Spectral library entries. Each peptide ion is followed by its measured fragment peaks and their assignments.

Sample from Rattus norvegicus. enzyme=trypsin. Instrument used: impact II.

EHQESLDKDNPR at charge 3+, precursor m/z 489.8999
  175.119 (21) [y1]
  207.128 (18)
  210.091 (18)
  221.108 (20)
  244.129 (25)
  249.098 (16) [b2-H2O]
  255.141 (20) [y2-NH3]
  259.116 (24)
  269.948 (16)
  272.171 (17) [y2]
  272.951 (19)
  275.205 (15)
  283.133 (36)
  284.964 (13)
  333.151 (10)
  362.066 (15)
  364.742 (26)
  386.212 (19) [y3]
  389.425 (14)
  395.166 (15) [b3]
  402.715 (26)
  423.918 (13)
  434.218 (18)
  443.690 (14)
  447.168 (12)
  466.746 (22)
  467.156 (16)
  470.390 (27)
  472.743 (13) [y8 2+]
  478.225 (19)
  481.242 (12)
  484.197 (11)
  494.192 (24)
  501.246 (100) [y4]
  525.243 (28)
  577.216 (18)
  583.332 (14)
  592.298 (19) [y10-H2O 2+]
  592.783 (20) [y10-NH3 2+]
  593.805 (15)
  606.304 (17)
  608.292 (15)
  629.298 (19)
  629.333 (14) [y5]
  640.312 (13)
  646.353 (9)
  652.367 (17)
  689.312 (14)
  715.372 (17)
  744.368 (18) [y6]
  759.289 (11)
  786.345 (13)
  804.392 (16)
  819.973 (11)
  823.437 (12)
  827.359 (10)
  839.348 (12) [b7]
  841.411 (16)
  867.436 (15)
  928.490 (11)
  930.432 (16)
  945.475 (12)
  1056.514 (17) [y9-NH3]
  1073.540 (9) [y9]
Assignment confidence: 99%

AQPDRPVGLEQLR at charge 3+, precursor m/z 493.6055
  166.051 (10)
  185.124 (8)
  187.144 (16)
  201.122 (9)
  202.081 (17)
  209.092 (12)
  218.147 (15)
  230.073 (15)
  239.106 (9)
  245.081 (9)
  246.181 (11)
  247.519 (8)
  261.090 (8)
  267.099 (8)
  287.134 (8)
  288.106 (9)
  300.131 (12)
  309.154 (7)
  320.119 (9)
  331.158 (9)
  332.674 (17)
  343.162 (31)
  344.146 (8)
  363.199 (8)
  367.172 (7)
  369.182 (14)
  381.214 (47)
  388.163 (8)
  418.229 (19)
  428.261 (35)
  444.211 (11)
  510.254 (46)
  525.797 (7) [y9-NH3 2+]
  541.344 (31)
  545.303 (13) [y4]
  552.314 (8)
  557.287 (9)
  565.297 (41)
  584.348 (24)
  591.844 (12) [y10 2+]
  622.327 (13)
  640.358 (100) [y11 2+]
  641.293 (63)
  657.383 (14)
  665.348 (8) [b6]
  698.394 (9) [y6-NH3]
  715.405 (11) [y6]
  727.338 (28)
  735.404 (8)
  754.384 (42)
  766.425 (8)
  770.410 (28)
  771.418 (36)
  823.392 (9)
  825.452 (9)
  865.467 (8)
  869.410 (15)
  879.388 (9)
  911.523 (22) [y8]
  912.560 (8)
  936.367 (9)
  950.407 (12)
  972.505 (33)
  1067.626 (29) [y9]
Assignment confidence: 99%